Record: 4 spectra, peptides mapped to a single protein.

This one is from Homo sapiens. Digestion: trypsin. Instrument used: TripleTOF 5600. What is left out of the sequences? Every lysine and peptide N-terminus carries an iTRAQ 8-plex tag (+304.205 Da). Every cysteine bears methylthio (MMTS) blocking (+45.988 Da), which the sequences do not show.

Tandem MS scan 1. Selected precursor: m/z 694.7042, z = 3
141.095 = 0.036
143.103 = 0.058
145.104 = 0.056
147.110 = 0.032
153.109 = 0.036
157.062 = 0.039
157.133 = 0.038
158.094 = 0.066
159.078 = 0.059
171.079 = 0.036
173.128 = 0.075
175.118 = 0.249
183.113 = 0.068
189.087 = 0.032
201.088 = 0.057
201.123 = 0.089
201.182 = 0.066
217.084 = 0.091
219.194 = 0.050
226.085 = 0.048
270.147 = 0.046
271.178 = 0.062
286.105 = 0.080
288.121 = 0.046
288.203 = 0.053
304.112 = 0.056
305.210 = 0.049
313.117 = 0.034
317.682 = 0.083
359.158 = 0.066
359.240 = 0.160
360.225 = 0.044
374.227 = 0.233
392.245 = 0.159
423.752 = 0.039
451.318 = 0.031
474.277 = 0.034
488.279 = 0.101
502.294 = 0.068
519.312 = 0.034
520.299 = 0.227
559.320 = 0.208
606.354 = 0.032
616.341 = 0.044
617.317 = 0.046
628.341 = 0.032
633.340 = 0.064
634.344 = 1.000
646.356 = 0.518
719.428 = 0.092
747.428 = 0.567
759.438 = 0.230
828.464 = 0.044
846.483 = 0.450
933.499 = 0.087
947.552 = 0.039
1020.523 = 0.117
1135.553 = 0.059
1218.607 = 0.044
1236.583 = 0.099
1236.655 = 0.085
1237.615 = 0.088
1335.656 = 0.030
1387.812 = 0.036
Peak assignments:
ion	m/z
y1 +R	175.118
y2 +I	288.203
y3 +A	359.240
y4 +E	488.279
y5 +A	559.320
y6 +S	646.356
y7 +L	759.438
y9 +SS	933.499
y10 +S	1020.523
y11 +D	1135.553
y12 +T	1236.583
y13 +V	1335.656
b1 +S	392.245
b2 +Q	520.299
b3 +N	634.344
b4 +I	747.428
b5 +V	846.483
b6 +T	947.552
b9 +DSS	1236.655
y1-NH3	158.094
y2-NH3	271.178
y6-H2O	628.341
y8-H2O	828.464
b2-H2O	502.294
b3-H2O	616.341
b3-NH3	617.317
b9-H2O	1218.607
a3	606.354
a4	719.428
int(VT-CO)	173.128
int(VT-H2O)	183.113
int(AE)	201.088
int(VT)	201.123
int(TDS)	304.112
int(SAEA)	359.158
whole tag	305.210
Candidate sequences:
1) SQNIVTDSSSLSAEAIR, firm

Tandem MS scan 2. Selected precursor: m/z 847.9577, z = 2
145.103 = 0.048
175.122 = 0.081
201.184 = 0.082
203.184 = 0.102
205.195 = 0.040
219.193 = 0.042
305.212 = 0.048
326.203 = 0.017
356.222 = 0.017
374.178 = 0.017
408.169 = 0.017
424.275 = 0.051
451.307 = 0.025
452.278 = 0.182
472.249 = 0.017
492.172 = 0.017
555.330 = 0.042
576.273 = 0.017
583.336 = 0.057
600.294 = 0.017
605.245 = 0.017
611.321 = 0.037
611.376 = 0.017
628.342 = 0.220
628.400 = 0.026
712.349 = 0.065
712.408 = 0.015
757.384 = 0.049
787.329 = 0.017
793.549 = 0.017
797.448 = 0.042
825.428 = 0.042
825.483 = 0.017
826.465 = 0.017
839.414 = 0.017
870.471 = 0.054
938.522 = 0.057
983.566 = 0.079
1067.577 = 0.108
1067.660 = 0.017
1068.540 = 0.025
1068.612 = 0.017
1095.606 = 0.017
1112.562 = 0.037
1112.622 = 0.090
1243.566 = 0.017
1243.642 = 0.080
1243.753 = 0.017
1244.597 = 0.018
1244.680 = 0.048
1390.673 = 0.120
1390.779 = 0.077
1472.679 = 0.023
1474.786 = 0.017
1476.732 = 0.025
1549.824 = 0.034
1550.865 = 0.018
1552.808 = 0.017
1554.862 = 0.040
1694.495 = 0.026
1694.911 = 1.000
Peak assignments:
ion	m/z
y5	628.342
y6 +E	757.384
y7 +L	870.471
y8 +L	983.566
y10 +ME	1243.642
b1 +F	452.278
b5	938.522
b6 +E	1067.577
y5-NH3	611.321
a2	555.330
precursor	1694.911
int(MEL)	374.178
whole tag	305.212
Candidate sequences:
1) FMELLEPLNER, firm

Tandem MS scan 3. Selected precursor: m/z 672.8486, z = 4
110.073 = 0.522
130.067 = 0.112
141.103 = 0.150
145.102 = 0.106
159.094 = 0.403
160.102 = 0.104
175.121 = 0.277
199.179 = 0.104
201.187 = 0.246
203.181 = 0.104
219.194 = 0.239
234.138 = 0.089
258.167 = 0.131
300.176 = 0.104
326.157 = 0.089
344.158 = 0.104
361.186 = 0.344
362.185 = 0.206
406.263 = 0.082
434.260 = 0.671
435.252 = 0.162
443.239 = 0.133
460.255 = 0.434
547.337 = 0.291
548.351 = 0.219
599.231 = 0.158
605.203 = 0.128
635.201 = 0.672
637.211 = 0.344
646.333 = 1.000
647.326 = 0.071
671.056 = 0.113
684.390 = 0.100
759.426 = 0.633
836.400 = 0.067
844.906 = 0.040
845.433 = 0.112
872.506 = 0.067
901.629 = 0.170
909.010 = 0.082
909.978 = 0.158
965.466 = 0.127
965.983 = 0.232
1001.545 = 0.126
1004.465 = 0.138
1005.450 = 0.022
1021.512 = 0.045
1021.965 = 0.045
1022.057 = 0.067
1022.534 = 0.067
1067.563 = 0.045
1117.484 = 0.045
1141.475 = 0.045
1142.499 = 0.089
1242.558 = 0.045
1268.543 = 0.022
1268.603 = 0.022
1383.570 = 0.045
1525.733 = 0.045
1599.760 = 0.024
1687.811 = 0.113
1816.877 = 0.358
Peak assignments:
ion	m/z
y1 +R	175.121
y3 +GE	361.186
y4 +V	460.255
y5 +W	646.333
y6 +L	759.426
y7 +I	872.506
y8 +E	1001.545
b1 +E	434.260
b2 +I	547.337
b3 +H	684.390
b11	1687.811
b12 +E	1816.877
b13²⁺ +I	965.466
y3-NH3	344.158
a1	406.263
imm H	110.073
imm W	159.094
Candidate sequences:
1) EIHQFNRDVEDEILWVGER, firm

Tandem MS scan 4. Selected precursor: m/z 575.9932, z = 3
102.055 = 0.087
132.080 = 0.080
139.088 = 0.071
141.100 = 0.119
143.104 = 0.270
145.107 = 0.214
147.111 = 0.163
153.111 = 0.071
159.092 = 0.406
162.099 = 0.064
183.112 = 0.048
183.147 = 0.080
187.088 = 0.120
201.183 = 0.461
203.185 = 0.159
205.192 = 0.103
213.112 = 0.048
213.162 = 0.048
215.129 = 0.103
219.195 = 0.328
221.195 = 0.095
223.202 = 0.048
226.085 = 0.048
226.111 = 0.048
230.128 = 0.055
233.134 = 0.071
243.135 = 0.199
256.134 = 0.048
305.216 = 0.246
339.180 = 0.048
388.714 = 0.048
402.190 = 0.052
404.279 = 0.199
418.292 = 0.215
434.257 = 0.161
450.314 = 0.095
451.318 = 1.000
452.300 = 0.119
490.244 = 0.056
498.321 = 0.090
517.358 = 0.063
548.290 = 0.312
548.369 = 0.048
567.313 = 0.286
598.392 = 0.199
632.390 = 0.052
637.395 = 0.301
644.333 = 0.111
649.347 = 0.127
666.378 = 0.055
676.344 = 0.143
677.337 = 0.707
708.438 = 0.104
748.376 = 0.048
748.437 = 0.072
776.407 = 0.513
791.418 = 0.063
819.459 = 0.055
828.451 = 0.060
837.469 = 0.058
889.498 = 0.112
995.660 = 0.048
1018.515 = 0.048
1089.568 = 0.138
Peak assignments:
ion	m/z
y1 +K	451.318
y2 +W	637.395
y3 +A	708.438
y4 +E	837.469
b1 +E	434.257
b2 +N	548.290
b3 +E	677.337
b4 +V	776.407
b5 +L	889.498
b7 +EA	1089.568
y4-H2O	819.459
a3	649.347
int(LE)	243.135
imm E	102.055
imm W	159.092
Candidate sequences:
1) ENEVLEAWK, firm

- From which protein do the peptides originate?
  Spectrin beta chain, non-erythrocytic 1 (SPTBN1, Q01082).